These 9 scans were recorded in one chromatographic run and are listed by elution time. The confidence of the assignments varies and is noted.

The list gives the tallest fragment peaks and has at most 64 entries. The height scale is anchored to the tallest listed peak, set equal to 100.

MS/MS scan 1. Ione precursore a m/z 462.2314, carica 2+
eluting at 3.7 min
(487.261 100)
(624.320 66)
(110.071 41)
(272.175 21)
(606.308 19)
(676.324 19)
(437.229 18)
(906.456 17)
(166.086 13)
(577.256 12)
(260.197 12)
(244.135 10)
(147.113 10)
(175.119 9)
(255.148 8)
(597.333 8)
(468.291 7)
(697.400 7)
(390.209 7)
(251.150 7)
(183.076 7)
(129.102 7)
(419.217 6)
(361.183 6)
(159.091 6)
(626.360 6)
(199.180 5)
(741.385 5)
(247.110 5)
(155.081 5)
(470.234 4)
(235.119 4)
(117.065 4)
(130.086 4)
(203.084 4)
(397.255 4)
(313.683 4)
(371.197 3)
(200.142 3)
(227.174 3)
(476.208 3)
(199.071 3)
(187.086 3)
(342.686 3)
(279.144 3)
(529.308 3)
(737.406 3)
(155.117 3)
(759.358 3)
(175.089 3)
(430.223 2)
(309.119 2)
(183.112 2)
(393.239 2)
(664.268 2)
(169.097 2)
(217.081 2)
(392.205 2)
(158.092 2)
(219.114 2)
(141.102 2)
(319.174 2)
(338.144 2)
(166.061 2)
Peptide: [-17.0265]-QAGSEAHLK
ID confidence: secure, 99%
Modified residues: cyclisation to pyroglutamate on the N-terminus
Error: -2.8 ppm
Peak annotations: 110.071: imm(H); 129.102: y1-H2O+; 130.086: y1-NH3+; 147.113: y1+; 155.081: a2+; 183.076: b2+; 260.197: y2+; 309.119: b4-H2O+; 342.686: y6++; 371.197: y7++; 397.255: y3+; 468.291: y4+; 597.333: y5+; 664.268: b7+; 741.385: y7+

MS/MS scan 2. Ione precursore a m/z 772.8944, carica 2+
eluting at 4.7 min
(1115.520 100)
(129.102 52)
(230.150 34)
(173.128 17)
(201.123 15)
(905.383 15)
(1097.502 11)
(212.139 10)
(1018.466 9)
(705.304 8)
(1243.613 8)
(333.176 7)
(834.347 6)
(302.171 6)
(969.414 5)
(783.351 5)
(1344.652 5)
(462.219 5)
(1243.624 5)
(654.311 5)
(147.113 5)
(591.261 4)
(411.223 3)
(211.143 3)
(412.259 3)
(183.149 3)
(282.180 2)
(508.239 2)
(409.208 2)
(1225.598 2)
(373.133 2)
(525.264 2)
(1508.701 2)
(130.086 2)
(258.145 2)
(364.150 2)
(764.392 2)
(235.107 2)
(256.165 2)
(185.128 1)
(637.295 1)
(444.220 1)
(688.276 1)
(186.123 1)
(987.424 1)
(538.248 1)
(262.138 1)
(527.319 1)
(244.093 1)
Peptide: SLTKPLAENEEGEK
ID confidence: secure, 99%
Modified residues: none
Error: +0.8 ppm
Peak annotations: 129.102: y1-H2O+; 130.086: y1-NH3+; 147.113: y1+; 173.128: a2+; 183.149: internal PL-CO; 185.128: internal LA; 201.123: b2+; 211.143: internal PL; 212.139: internal TK-H2O; 230.150: internal TK; 244.093: internal EN; 258.145: y2-H2O+; 282.180: internal PLA; 302.171: b3+; 333.176: y3+; 373.133: internal ENE; 411.223: internal PLAE; 412.259: b4-H2O+; 462.219: y4+; 525.264: internal PLAEN; 527.319: b5+; 591.261: y5+; 654.311: internal PLAENE; 688.276: y6-NH3+; 705.304: y6+; 834.347: y7+; 905.383: y8+; 1018.466: y9+; 1097.502: y10-H2O+; 1115.520: y10+; 1225.598: y11-H2O+; 1243.613: y11+; 1344.652: y12+

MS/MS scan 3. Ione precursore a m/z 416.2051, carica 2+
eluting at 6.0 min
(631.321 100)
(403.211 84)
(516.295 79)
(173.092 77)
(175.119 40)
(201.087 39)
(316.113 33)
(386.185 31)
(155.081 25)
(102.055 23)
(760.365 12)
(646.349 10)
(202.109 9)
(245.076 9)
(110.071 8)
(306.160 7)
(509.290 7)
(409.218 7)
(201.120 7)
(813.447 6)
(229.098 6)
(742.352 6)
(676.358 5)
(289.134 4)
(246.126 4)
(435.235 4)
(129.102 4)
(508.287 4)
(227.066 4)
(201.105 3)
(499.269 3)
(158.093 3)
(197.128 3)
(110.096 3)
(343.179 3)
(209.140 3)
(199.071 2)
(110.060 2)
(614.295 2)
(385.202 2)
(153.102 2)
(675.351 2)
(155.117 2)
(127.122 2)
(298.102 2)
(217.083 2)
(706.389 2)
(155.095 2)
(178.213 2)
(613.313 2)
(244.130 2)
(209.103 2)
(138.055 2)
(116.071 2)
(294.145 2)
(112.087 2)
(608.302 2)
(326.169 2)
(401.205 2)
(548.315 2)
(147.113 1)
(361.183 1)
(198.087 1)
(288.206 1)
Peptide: AEDLPMR
ID confidence: secure, 99%
Modified residues: none
Error: +0.0 ppm
Peak annotations: 102.055: imm(E); 112.087: imm(R-NH3); 158.093: y1-NH3+; 173.092: a2+; 175.119: y1+; 201.087: b2+; 201.105: internal PM-CO; 217.083: internal ED-CO; 227.066: internal ED-H2O; 229.098: internal PM; 245.076: internal ED; 289.134: y2-NH3+; 298.102: b3-H2O+; 306.160: y2+; 316.113: b3+; 326.169: internal DLP; 385.202: y3-H2O+; 386.185: y3-NH3+; 403.211: y3+; 499.269: y4-NH3+; 516.295: y4+; 613.313: y5-H2O+; 614.295: y5-NH3+; 631.321: y5+; 742.352: y6-H2O+; 760.365: y6+

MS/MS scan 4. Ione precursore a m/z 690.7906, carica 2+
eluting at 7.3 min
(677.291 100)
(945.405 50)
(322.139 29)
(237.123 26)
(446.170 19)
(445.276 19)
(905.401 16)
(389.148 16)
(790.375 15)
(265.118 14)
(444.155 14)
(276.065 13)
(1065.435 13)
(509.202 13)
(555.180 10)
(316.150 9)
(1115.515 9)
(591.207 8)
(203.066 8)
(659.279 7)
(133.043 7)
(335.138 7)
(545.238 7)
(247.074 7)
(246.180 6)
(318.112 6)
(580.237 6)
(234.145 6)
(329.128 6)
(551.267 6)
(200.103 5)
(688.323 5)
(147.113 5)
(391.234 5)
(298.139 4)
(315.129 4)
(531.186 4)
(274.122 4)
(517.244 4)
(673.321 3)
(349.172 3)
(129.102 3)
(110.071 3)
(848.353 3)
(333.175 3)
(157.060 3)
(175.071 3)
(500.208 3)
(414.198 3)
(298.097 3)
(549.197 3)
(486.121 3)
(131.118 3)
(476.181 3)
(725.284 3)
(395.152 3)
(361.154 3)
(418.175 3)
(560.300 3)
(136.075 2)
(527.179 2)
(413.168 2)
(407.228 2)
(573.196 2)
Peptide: SDLC[+57.0215]DIPAC[+57.0215]DSK
ID confidence: secure, 99%
Modified residues: carbamidomethylation on C4 and carbamidomethylation on C9
Error: -2.2 ppm
Peak annotations: 129.102: y1-H2O+; 133.043: imm(C(cam)); 147.113: y1+; 175.071: a2+; 203.066: b2+; 234.145: y2+; 298.139: b3-H2O+; 316.150: b3+; 329.128: internal PAC[+57.0215]; 349.172: y3+; 389.148: internal DLC[+57.0215]; 444.155: internal PAC[+57.0215]D; 476.181: b4+; 509.202: y4+; 531.186: internal PAC[+57.0215]DS; 573.196: b5-H2O+; 580.237: y5+; 591.207: b5+; 659.279: y6-H2O+; 677.291: y6+; 790.375: y7+; 905.401: y8+; 1065.435: y9+

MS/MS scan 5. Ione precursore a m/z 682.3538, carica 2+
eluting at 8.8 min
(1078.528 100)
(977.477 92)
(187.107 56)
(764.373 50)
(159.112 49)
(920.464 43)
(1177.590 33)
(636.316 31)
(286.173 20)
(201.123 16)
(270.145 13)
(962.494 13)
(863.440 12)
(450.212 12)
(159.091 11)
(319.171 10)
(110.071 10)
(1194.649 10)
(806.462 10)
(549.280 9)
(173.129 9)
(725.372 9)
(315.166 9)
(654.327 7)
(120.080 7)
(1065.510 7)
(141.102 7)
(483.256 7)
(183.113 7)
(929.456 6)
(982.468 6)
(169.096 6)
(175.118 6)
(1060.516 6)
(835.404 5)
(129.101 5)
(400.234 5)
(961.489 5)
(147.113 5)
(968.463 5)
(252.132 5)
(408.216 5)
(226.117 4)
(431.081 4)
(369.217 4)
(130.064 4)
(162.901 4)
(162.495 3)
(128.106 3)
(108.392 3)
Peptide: SVVTGGVQSVMGSR
ID confidence: secure, 99%
Modified residues: none
Error: +0.4 ppm
Peak annotations: 159.112: a2+; 169.096: b2-H2O+; 173.129: internal VT-CO; 175.118: y1+; 183.113: internal VT-H2O; 187.107: b2+; 201.123: internal VT; 286.173: b3+; 315.166: internal VQS; 319.171: y3+; 369.217: b4-H2O+; 450.212: y4+; 483.256: b6-H2O+; 549.280: y5+; 636.316: y6+; 764.373: y7+; 863.440: y8+; 920.464: y9+; 977.477: y10+; 1060.516: y11-H2O+; 1078.528: y11+; 1177.590: y12+

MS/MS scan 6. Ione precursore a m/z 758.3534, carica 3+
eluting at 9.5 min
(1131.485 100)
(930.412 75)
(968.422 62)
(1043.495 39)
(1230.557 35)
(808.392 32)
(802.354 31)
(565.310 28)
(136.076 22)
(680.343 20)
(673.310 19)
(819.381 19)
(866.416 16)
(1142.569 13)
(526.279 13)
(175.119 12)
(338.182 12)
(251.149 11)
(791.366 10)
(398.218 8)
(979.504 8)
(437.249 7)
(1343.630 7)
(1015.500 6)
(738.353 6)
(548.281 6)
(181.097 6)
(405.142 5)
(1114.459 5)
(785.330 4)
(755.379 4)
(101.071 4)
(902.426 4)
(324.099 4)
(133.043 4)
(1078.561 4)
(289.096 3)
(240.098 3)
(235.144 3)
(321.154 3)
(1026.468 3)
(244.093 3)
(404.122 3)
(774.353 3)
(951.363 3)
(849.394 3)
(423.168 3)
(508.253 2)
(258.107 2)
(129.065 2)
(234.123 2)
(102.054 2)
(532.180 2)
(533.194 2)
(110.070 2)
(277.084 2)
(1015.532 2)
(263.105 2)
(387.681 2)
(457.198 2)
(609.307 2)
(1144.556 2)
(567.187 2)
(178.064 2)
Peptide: LHFQM[+15.9949]EQIVYC[+57.0215]QDQVYR
ID confidence: favoured, 70%
Alternative assignments: LHFQM[+15.9949]EQLVYC[+57.0215]QDQVYR, outside chance, 30%
The I/L forms fit the peaks equally well.
Peak annotations (first sequence): 101.071: imm(Q); 102.054: imm(E); 110.070: imm(H); 133.043: imm(C(cam)); 136.076: imm(Y); 175.119: y1+; 240.098: internal EQ-H2O; 244.093: internal QD; 251.149: b2+; 258.107: internal EQ; 277.084: internal M[+15.9949]E; 289.096: internal C[+57.0215]Q; 321.154: y2-NH3+; 324.099: internal YC[+57.0215]; 338.182: y2+; 398.218: b3+; 404.122: internal C[+57.0215]QD; 405.142: internal QM[+15.9949]E; 423.168: internal FQM[+15.9949]; 437.249: y3+; 457.198: b7-NH3++; 526.279: b4+; 532.180: internal C[+57.0215]QDQ; 548.281: y4-NH3+; 565.310: y4+; 567.187: internal YC[+57.0215]QD; 673.310: b5+; 738.353: b6-CH4SO+; 774.353: a6+; 785.330: b6-NH3+; 791.366: y6-NH3+; 802.354: b6+; 808.392: y6+; 866.416: b7-CH4SO+; 930.412: b7+; 968.422: y7+; 1015.500: a8+; 1026.468: b8-NH3+; 1043.495: b8+; 1078.561: b9-CH4SO+; 1114.459: y8-NH3+; 1131.485: y8+; 1142.569: b9+; 1230.557: y9+; 1343.630: y10+

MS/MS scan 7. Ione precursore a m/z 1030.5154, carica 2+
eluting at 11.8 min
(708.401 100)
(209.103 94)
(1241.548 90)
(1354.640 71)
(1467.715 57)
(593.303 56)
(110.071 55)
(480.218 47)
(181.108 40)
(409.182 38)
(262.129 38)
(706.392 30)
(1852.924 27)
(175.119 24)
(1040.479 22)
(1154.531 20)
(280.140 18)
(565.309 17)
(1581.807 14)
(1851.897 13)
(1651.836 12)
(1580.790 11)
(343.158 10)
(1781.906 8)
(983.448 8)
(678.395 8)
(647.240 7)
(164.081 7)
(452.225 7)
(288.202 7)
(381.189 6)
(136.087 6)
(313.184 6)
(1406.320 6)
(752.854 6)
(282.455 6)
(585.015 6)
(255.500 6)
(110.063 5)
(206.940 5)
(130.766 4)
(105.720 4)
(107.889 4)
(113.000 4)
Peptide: HAAEALLLSNGC[+57.0215]DGSYLLR
ID confidence: secure, 99%
Modified residues: carbamidomethylation on C12
Error: +0.3 ppm
Peak annotations: 110.071: imm(H); 175.119: y1+; 181.108: a2+; 209.103: b2+; 262.129: b3-H2O+; 280.140: b3+; 288.202: y2+; 343.158: internal AAEA; 381.189: a4+; 409.182: b4+; 452.225: a5+; 480.218: b5+; 565.309: a6+; 593.303: b6+; 678.395: a7+; 706.392: b7+; 708.401: y6+; 983.448: y8+; 1040.479: y9+; 1154.531: y10+; 1241.548: y11+; 1354.640: y12+; 1467.715: y13+; 1580.790: y14+; 1581.807: y14+ isotope; 1651.836: y15+; 1851.897: y17+

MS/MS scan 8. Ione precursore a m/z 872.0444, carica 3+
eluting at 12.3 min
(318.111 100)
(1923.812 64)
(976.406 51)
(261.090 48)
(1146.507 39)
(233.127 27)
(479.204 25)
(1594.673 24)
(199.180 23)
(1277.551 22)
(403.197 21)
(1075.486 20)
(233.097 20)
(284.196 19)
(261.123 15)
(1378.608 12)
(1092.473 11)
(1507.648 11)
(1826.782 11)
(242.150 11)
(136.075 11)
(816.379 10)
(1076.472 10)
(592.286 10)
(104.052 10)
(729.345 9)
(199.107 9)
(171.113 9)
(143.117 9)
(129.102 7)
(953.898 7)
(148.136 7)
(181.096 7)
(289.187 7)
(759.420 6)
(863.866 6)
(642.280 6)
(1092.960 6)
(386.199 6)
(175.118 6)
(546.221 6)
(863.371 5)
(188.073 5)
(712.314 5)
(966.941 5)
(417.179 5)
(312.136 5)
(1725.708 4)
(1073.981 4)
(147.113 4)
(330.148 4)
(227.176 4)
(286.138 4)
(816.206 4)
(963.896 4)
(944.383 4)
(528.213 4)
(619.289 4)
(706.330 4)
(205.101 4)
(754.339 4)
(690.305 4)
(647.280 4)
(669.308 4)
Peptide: MEGLPYPTMSETMAVC[+57.0215]SHLGSC[+57.0215]R
ID confidence: secure, 99%
Modified residues: carbamidomethylation on C16 and carbamidomethylation on C22
Error: -1.5 ppm
Peak annotations: 104.052: imm(M); 136.075: imm(Y); 143.117: internal GL-CO; 171.113: internal GL; 175.118: y1+; 181.096: internal PT-H2O; 199.107: internal PT; 233.097: a2+; 233.127: internal PY-CO; 261.090: b2+; 261.123: internal PY; 312.136: internal PTM-H2O; 318.111: b3+; 330.148: internal PTM; 403.197: internal TMAV; 417.179: internal PTMS; 479.204: y4+; 546.221: internal PTMSE; 592.286: y5+; 712.314: y6-NH3+; 729.345: y6+; 754.339: y13++; 816.379: y7+; 863.371: y15++; 863.866: y15++ isotope; 953.898: y17-NH3++; 976.406: y8+; 1075.486: y9+; 1092.473: y19++; 1146.507: y10+; 1277.551: y11+; 1378.608: y12+; 1507.648: y13+; 1594.673: y14+; 1725.708: y15+; 1826.782: y16+; 1923.812: y17+

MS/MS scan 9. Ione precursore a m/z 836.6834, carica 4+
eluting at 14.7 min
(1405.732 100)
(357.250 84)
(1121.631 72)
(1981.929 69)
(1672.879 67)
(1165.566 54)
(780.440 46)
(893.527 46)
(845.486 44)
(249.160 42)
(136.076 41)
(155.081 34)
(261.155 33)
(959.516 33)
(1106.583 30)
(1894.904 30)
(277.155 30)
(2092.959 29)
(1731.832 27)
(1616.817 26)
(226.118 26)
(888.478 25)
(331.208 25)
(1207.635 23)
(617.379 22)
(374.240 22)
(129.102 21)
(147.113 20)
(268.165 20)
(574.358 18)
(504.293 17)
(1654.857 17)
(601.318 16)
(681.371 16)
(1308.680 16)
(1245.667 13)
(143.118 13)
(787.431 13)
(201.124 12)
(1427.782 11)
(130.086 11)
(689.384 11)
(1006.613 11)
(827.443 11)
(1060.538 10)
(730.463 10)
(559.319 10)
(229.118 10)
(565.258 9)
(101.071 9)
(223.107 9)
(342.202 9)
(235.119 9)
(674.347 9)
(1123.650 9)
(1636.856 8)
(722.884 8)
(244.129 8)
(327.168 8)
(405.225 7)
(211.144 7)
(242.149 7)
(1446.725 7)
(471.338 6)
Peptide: IYPHGLVLLDLQSYDGDAQGKEEIDSILNK
ID confidence: secure, 99%
Modified residues: none
Error: +1.8 ppm
Peak annotations: 101.071: imm(Q); 129.102: y1-H2O+; 130.086: y1-NH3+; 136.076: imm(Y); 147.113: y1+; 201.124: internal SI; 229.118: internal LD; 235.119: internal PH; 242.149: internal LQ; 244.129: y2-NH3+; 249.160: a2+; 261.155: y2+; 277.155: b2+; 342.202: internal LLD; 374.240: y3+; 405.225: internal PHGL; 504.293: internal PHGLV; 574.358: y5+; 617.379: internal PHGLVL; 681.371: b6+; 689.384: y6+; 722.884: y13++; 780.440: b7+; 893.527: b8+; 1006.613: b9+; 1060.538: y9+; 1121.631: b10+; 1245.667: y11+; 1616.817: y15+; 1731.832: y16+; 1894.904: y17+; 1981.929: y18+; 2092.959: y19-NH3+

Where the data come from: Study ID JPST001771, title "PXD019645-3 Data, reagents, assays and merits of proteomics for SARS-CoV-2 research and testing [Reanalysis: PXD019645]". Conditions of this sample: material: cells. Digested with trypsin. Mass spectrometer: Orbitrap Fusion Lumos.